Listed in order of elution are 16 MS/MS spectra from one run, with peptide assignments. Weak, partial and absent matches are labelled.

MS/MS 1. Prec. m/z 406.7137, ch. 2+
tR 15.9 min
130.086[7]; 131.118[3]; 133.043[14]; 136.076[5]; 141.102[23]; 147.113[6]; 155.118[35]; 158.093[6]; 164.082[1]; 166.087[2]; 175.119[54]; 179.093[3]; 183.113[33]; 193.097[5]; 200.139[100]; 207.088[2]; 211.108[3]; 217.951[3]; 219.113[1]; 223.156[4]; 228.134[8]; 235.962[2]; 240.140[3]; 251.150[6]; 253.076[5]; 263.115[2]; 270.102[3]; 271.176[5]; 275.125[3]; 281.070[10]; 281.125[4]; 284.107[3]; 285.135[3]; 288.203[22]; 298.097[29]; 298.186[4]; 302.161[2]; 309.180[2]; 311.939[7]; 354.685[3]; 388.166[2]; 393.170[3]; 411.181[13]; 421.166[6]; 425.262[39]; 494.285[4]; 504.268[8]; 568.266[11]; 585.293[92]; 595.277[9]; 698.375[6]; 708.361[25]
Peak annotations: 175.119 y1, 288.203 y2, 425.262 y3, 585.293 y4, 698.375 y5, 228.134 b3, 388.166 b4, 263.115 b5 2+, 158.093 y1-NH3, 271.176 y2-NH3, 568.266 y4-NH3, 200.139 a3, 223.156 internal HL-CO, 251.150 internal HL, 270.102 internal C[+57.0215]H-CO, 298.097 internal C[+57.0215]H, 411.181 internal LC[+57.0215]H, 133.043 imm. C(cam)
Candidates:
1. GGLC[+57.0215]HLR - near certain
Backbone bonds with an ion: 5 of 6; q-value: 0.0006

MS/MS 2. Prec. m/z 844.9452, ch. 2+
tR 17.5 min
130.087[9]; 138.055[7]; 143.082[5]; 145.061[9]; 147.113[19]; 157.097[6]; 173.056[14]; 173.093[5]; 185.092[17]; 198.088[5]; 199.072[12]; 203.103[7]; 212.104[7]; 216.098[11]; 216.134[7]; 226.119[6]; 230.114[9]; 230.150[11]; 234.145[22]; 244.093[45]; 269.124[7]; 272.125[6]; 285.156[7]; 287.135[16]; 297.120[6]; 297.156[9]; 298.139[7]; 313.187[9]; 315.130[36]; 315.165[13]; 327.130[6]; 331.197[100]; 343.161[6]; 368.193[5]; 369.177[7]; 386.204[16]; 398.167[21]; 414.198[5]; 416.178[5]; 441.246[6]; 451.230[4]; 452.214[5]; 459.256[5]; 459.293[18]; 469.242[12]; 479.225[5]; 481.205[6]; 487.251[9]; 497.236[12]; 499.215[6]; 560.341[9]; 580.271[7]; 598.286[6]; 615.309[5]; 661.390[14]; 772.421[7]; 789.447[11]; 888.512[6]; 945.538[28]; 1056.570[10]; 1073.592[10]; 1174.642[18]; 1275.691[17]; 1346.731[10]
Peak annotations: 147.113 y1, 234.145 y2, 331.197 y3, 459.293 y4, 560.341 y5, 661.390 y6, 789.447 y7, 888.512 y8, 945.538 y9, 1073.592 y10, 1174.642 y11, 1275.691 y12, 1346.731 y13, 272.125 b3, 343.161 b4, 414.198 b5, 130.087 y1-NH3, 216.134 y2-H2O, 313.187 y3-H2O, 772.421 y7-NH3, 1056.570 y10-NH3, 497.236 b6-H2O, 598.286 b7-H2O, 315.165 a4, 386.204 a5, 143.082 internal AA, 145.061 internal N[+0.9840]G-CO, 157.097 internal GV, 173.056 internal N[+0.9840]G, 173.093 internal AT, 185.092 internal PS, 203.103 internal TT, 212.104 internal TQ-H2O, 230.114 internal TQ, 230.150 internal TK, 244.093 internal N[+0.9840]GA, 269.124 internal TQG-H2O, 285.156 internal QGV, 287.135 internal TQG, 315.130 internal N[+0.9840]GAA, 459.256 internal QTTK
Candidates:
1. VN[+0.9840]GAATTQGVQTTKPSK - very likely
Backbone bonds with an ion: 14 of 16; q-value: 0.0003

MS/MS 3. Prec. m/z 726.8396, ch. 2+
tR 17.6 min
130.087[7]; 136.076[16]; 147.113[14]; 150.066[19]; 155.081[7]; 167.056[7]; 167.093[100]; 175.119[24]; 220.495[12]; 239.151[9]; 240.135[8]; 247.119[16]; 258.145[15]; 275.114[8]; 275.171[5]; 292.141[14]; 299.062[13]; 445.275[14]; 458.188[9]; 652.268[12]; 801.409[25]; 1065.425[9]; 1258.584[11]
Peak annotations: 147.113 y1, 275.171 y2, 445.275 y4, 801.409 y8, 1258.584 y13, 292.141 b2, 652.268 b6, 1065.425 b11, 130.087 y1-NH3, 258.145 y2-NH3, 167.093 a1, 155.081 internal PG, 458.188 internal PGSSE
Candidates:
1. [+57.0215]-HPGSSEPGSDGLQK - toss-up
2. H[+57.0215]PGSSEPGSDGLQK - toss-up
The peaks do not settle the modification site.

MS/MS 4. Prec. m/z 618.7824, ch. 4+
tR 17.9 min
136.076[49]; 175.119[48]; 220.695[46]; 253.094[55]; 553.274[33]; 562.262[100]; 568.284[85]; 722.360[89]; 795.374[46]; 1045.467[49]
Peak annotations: 175.119 y1, 553.274 y4, 795.374 y6, 568.284 b5, 722.360 b7, 136.076 imm. Y
Candidates:
1. [+57.0215]-RPGAEPGHEGSTGHSYNQYSQR - long shot

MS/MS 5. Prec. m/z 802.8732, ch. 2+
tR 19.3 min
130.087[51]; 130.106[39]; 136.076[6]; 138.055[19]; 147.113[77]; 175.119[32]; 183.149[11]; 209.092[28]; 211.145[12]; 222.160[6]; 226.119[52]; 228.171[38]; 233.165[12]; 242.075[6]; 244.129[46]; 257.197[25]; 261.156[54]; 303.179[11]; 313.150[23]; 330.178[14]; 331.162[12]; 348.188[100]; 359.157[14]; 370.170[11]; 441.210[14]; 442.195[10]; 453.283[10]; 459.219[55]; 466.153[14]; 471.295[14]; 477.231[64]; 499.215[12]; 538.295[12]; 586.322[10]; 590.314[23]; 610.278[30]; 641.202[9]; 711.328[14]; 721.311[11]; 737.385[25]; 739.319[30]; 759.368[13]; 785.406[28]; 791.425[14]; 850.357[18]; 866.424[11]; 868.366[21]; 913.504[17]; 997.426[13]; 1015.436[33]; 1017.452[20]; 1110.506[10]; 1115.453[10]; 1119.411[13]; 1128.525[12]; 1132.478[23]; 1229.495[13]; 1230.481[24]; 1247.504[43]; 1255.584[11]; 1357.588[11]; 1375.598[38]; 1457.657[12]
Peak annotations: 147.113 y1, 261.156 y2, 348.188 y3, 477.231 y4, 590.314 y5, 737.385 y6, 866.424 y7, 1110.506 y9, 228.171 b2, 610.278 b5, 739.319 b6, 370.170 b6 2+, 868.366 b7, 1015.436 b8, 1128.525 b9, 130.087 y1-NH3, 244.129 y2-NH3, 330.178 y3-H2O, 331.162 y3-NH3, 459.219 y4-H2O, 211.145 b2-NH3, 721.311 b6-H2O, 850.357 b7-H2O, 997.426 b8-H2O, 499.215 b8-H2O 2+, 711.328 a6, 257.197 internal KK
Candidates:
1. VKKDDEEFIESNK plus an aluminium ion in place of three protons (+23.958 Da), site not determined - very likely

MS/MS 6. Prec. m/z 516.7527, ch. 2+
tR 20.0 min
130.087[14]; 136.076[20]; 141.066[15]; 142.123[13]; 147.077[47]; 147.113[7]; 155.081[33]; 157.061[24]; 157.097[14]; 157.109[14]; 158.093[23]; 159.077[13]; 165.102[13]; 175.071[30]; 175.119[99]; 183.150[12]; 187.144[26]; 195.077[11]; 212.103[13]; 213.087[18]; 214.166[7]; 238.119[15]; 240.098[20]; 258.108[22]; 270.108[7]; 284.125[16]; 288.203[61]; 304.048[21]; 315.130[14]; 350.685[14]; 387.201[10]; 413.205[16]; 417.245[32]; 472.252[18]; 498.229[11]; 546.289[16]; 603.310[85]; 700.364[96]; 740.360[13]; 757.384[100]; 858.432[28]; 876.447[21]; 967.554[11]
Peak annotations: 175.119 y1, 288.203 y2, 417.245 y3, 546.289 y4, 603.310 y5, 700.364 y6, 350.685 y6 2+, 757.384 y7, 858.432 y8, 175.071 b2, 157.109 y1-H2O, 158.093 y1-NH3, 740.360 y7-NH3, 157.061 b2-H2O, 258.108 b3-H2O, 315.130 b4-H2O, 147.077 a2, 141.066 internal TG-H2O, 155.081 internal GP, 159.077 internal TG, 212.103 internal GPG, 284.125 internal PGE
Candidates:
1. SSTGPGEQ[+0.9840]LR - near certain
Backbone bonds with an ion: 8 of 9; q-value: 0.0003

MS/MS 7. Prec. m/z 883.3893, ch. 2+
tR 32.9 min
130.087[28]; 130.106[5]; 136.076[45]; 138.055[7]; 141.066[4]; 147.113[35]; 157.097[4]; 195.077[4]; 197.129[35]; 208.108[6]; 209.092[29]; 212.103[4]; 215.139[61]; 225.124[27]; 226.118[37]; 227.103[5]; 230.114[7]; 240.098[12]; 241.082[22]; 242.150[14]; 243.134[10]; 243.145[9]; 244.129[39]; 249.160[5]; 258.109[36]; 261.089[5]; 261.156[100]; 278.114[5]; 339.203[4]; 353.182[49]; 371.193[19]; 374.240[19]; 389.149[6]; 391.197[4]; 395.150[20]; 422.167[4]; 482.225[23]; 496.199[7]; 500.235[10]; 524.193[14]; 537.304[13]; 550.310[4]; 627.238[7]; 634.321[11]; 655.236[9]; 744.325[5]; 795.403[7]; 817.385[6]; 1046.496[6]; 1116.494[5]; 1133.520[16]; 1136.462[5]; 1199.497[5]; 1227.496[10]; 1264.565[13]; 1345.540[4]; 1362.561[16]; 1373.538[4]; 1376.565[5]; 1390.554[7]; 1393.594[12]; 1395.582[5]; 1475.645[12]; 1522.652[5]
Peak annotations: 147.113 y1, 261.156 y2, 374.240 y3, 537.304 y4, 795.403 y7, 1395.582 y12, 243.134 b2, 371.193 b3, 524.193 b4, 655.236 b5, 130.087 y1-NH3, 243.145 y2-H2O, 244.129 y2-NH3, 634.321 y5-NH3, 225.124 b2-H2O, 353.182 b3-H2O, 215.139 a2, 496.199 a4, 627.238 a5, 212.103 internal TQ-H2O, 230.114 internal TQ, 242.150 internal LQ, 278.114 internal NY, 391.197 internal NYI, 395.150 internal LQE[+23.9581], 422.167 internal GSNY, 136.076 imm. Y
Candidates:
1. ELQEMSTQGSNYINK + an aluminium ion in place of three protons (+23.958 Da) (site open) - very likely

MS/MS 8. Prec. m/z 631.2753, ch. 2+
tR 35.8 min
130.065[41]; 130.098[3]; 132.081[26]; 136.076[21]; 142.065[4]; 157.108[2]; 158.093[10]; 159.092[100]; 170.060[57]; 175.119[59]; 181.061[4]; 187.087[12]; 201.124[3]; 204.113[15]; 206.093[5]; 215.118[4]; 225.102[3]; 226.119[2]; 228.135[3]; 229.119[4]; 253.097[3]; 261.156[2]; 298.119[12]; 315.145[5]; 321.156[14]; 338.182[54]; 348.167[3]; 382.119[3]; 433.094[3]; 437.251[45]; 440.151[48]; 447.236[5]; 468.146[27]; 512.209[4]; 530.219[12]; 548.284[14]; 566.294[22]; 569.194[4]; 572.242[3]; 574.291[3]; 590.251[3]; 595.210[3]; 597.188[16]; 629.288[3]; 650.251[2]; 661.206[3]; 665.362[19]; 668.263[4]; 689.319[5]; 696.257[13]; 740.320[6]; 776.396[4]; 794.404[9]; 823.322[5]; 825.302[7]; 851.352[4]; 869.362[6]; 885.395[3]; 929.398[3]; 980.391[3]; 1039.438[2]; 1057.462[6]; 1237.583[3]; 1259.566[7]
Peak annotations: 175.119 y1, 338.182 y2, 437.251 y3, 566.294 y4, 665.362 y5, 794.404 y6, 315.145 b2, 468.146 b3, 597.188 b4, 696.257 b5, 825.302 b6, 157.108 y1-H2O, 158.093 y1-NH3, 321.156 y2-NH3, 548.284 y4-H2O, 776.396 y6-H2O, 929.398 y7-H2O, 1057.462 y8-H2O, 298.119 b2-NH3, 440.151 a3, 569.194 a4, 668.263 a5, 201.124 internal EV-CO, 229.119 internal EV, 382.119 internal E[+23.9581]EV, 136.076 imm. Y, 159.092 imm. W
Candidates:
1. WQEEVEVYR with an aluminium ion in place of three protons (+23.958 Da); the site is not settled - very likely

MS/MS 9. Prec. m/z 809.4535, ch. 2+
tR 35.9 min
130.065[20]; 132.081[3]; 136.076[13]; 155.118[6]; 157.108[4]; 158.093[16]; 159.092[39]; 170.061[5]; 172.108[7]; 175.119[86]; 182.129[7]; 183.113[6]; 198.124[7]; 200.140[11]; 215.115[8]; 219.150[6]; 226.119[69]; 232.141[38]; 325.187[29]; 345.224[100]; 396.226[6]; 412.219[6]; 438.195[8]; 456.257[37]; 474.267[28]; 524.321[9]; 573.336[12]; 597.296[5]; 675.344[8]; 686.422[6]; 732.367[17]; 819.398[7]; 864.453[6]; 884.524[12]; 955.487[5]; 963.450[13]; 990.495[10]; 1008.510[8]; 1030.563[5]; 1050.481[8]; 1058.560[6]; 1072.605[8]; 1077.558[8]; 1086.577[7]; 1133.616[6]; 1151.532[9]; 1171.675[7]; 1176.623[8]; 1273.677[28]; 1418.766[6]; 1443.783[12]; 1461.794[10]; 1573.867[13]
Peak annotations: no ion series assigned
Candidates: unknown

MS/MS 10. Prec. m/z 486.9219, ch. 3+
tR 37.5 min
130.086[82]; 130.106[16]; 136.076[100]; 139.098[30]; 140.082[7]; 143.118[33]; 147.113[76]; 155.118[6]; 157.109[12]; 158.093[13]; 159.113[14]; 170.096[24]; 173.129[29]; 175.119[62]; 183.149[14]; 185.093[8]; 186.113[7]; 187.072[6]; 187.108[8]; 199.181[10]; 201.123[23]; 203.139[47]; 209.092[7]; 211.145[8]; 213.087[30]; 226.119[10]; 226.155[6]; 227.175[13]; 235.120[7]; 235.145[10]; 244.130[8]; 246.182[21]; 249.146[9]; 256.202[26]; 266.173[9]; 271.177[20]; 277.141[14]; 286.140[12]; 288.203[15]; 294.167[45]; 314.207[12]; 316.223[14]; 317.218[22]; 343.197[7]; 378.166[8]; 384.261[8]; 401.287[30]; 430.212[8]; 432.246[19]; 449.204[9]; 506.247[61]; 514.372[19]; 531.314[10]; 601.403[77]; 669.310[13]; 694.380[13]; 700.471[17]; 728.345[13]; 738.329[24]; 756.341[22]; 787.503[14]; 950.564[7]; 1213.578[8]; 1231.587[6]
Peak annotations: 147.113 y1, 246.182 y2, 317.218 y3, 159.113 y3 2+, 432.246 y4, 531.314 y5, 694.380 y6, 1231.587 y11, 1213.578 b11, 130.086 y1-NH3, 211.145 b2-NH3, 286.140 internal VDA, 378.166 internal YVD, 449.204 internal YVDA, 136.076 imm. Y
Candidates:
1. VKDLATVYVDAVK with a calcium ion in place of two protons (+37.947 Da); the site is not settled - very likely

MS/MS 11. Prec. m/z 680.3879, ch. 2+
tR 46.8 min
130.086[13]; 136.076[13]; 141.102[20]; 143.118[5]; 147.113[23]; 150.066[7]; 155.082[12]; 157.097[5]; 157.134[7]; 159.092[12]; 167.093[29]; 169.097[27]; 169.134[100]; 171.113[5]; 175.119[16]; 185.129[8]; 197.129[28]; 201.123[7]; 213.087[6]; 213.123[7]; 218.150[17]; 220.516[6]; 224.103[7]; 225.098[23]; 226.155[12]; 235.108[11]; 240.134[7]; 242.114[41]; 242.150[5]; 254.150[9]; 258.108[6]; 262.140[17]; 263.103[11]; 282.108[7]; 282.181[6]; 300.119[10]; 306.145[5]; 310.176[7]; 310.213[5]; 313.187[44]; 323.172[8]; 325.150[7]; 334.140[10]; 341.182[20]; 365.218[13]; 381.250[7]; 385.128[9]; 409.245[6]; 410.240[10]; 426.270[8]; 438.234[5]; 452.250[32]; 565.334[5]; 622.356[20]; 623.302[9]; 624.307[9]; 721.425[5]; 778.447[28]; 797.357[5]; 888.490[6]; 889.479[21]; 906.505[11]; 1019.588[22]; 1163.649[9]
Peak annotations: 147.113 y1, 218.150 y2, 365.218 y3, 452.250 y4, 565.334 y5, 622.356 y6, 721.425 y7, 778.447 y8, 906.505 y9, 1019.588 y10, 242.114 b3, 341.182 b4, 130.086 y1-NH3, 201.123 y2-NH3, 888.490 y9-H2O, 889.479 y9-NH3, 224.103 b3-H2O, 323.172 b4-H2O, 313.187 a4, 254.150 internal GPV, 306.145 internal SFA, 310.213 internal PVL
Candidates:
1. SGPVLQGVGISFAK - near certain
Backbone bonds with an ion: 11 of 13; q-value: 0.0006

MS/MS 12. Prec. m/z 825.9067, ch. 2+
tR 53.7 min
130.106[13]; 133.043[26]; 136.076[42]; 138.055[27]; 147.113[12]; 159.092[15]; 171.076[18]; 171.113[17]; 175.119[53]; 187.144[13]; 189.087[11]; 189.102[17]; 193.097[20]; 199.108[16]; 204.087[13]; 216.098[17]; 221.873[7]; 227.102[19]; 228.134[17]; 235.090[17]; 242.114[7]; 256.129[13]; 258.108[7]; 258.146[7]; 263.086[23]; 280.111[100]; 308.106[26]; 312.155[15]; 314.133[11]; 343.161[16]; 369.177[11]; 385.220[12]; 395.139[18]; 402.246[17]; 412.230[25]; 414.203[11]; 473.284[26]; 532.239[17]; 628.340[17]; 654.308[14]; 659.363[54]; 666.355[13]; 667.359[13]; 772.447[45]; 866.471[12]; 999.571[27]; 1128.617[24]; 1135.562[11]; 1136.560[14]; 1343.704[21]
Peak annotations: 175.119 y1, 402.246 y3, 473.284 y4, 659.363 y5, 772.447 y6, 999.571 y8, 1128.617 y9, 1343.704 y11, 308.106 b2, 395.139 b3, 385.220 y3-NH3, 133.043 a1, 280.111 a2, 216.098 internal SQ, 228.134 internal NI, 258.108 internal QE, 159.092 imm. W
Candidates:
1. C[+57.0215]FSQENIIWANLR - near certain
Backbone bonds with an ion: 9 of 12; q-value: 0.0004

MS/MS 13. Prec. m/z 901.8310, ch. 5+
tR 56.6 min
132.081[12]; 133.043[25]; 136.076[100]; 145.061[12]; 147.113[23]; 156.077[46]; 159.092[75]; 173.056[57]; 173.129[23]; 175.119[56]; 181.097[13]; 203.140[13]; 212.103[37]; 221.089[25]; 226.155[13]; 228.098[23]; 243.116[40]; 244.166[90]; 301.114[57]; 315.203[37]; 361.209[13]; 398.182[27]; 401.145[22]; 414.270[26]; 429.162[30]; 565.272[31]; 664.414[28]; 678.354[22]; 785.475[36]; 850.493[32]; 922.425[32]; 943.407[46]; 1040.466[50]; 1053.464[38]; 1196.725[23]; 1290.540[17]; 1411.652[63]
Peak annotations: 147.113 y1, 244.166 y2, 315.203 y3, 414.270 y4, 664.414 y6, 850.493 y7, 173.056 b2, 301.114 b3, 226.155 y2-H2O, 145.061 a2, 212.103 internal PN, 398.182 internal PNW, 133.043 imm. C(cam), 136.076 imm. Y, 159.092 imm. W
Candidates:
1. GDQYC[+57.0215]GGLLERPSGSFTTPNWPDRDYPAGVTC[+57.0215]VWHIVAPK isolated at M+1 - toss-up
2. GDQYC[+57.0215]GGLLERPSGSFTTPN[+0.9840]WPDRDYPAGVTC[+57.0215]VWHIVAPK - long shot
Deamidation and a 13C precursor both add about 1 Da.

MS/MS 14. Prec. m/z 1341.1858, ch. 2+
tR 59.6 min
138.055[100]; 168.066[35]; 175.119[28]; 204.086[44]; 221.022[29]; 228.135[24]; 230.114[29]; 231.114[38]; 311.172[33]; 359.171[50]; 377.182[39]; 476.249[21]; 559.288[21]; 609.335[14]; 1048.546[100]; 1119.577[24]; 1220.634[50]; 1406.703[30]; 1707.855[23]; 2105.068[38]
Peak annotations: 175.119 y1, 609.335 y5, 1048.546 y9, 1119.577 y10, 1220.634 y11, 1406.703 y12, 2105.068 y19, 377.182 b3, 476.249 b4, 231.114 b2-H2O, 359.171 b3-H2O, 559.288 b5-H2O, 228.135 internal QV, 230.114 internal TQ
Candidates:
1. FTQVTPTSLTAQWTAPN[+0.9840]VQLTGYR - toss-up
2. FTQVTPTSLTAQWTAPNVQ[+0.9840]LTGYR - long shot
The peaks do not settle the modification site.

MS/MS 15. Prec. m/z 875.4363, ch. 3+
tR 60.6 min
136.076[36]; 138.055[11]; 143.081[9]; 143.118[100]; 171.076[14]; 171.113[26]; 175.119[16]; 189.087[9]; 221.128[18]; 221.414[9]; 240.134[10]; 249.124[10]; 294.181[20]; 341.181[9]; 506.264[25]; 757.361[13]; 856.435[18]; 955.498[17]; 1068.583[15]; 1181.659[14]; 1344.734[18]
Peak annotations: 294.181 y2, 757.361 y6, 856.435 y7, 955.498 y8, 1068.583 y9, 1181.659 y10, 1344.734 y11, 171.113 b2, 506.264 b5, 240.134 b3-H2O, 341.181 b4-H2O, 143.118 a2, 171.076 internal ST-H2O, 189.087 internal ST, 221.128 internal TF-CO, 249.124 internal TF, 136.076 imm. Y
Candidates:
1. GISTFTDEDNTVYLLVVNHPDFK - very likely
Backbone bonds with an ion: 9 of 22; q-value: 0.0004

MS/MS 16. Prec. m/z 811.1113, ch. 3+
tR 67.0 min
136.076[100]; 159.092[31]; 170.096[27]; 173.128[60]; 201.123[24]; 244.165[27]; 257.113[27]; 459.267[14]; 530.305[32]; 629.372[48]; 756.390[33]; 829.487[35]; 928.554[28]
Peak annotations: 459.267 y4, 530.305 y5, 629.372 y6, 829.487 y8, 928.554 y9, 201.123 b2, 173.128 a2, 136.076 imm. Y
Candidates:
1. SITLTNLNPGTEYVVSIVALNGR - very likely
Backbone bonds with an ion: 6 of 22; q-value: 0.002

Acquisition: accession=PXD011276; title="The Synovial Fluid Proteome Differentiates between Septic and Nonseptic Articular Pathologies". Source organism: Equus caballus. Conditions of this sample: material: synovial fluid; health: osteochondrosis; extract: ProteoMiner low-abundance protein enrichment, on-bead tryptic digest. Protease: trypsin. Mass spectrometer used: Q Exactive.